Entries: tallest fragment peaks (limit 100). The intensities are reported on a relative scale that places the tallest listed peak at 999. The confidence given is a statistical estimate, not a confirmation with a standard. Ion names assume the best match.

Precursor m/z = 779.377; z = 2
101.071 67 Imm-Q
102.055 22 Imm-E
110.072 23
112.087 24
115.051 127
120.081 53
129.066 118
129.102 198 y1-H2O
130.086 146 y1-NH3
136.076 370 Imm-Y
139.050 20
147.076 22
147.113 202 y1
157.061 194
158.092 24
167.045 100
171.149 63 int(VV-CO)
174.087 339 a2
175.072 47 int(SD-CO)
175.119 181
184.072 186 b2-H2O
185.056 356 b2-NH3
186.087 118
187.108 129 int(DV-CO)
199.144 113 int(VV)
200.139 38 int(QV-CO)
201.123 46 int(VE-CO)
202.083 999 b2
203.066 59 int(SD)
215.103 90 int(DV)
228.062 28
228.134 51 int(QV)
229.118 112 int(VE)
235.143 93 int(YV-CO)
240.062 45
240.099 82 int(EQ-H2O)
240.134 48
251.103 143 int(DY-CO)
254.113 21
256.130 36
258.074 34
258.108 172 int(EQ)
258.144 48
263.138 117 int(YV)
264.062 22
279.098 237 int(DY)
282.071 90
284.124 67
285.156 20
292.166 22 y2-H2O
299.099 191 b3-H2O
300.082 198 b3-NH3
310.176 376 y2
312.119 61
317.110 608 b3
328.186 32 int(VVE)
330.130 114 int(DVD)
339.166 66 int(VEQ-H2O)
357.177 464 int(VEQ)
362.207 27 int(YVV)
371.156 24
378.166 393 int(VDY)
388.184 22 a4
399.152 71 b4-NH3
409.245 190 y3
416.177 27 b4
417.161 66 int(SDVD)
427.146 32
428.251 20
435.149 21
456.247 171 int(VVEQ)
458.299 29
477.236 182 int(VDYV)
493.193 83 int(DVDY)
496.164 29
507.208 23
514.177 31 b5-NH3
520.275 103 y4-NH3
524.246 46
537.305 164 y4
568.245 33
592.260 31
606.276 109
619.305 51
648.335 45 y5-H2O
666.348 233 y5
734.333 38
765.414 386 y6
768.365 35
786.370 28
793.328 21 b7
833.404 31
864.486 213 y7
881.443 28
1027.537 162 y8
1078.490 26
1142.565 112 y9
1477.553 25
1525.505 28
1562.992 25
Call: NSDVDYVVEQVYK
Chance of being right: 99%
Calculated monoisotopic mass: 1556.7359 Da
Explained intensity: 81%
Bond coverage: 11 of 12
From protein: dTDP-4-amino-4,6-dideoxygalactose transaminase (rffA, A0AAE6ITN6)
Observed mass: 1556.739 Da
Order not fixed by the main ion series: N1-S2

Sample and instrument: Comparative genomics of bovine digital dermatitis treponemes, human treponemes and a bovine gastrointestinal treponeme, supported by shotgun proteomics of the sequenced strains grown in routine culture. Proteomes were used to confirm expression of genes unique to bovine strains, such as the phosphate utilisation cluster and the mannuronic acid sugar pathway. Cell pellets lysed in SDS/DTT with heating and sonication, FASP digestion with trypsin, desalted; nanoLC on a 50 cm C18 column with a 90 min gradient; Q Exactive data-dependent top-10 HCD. Experimental condition: material: cell pellet. Digest: trypsin. The measurements were made on Q Exactive.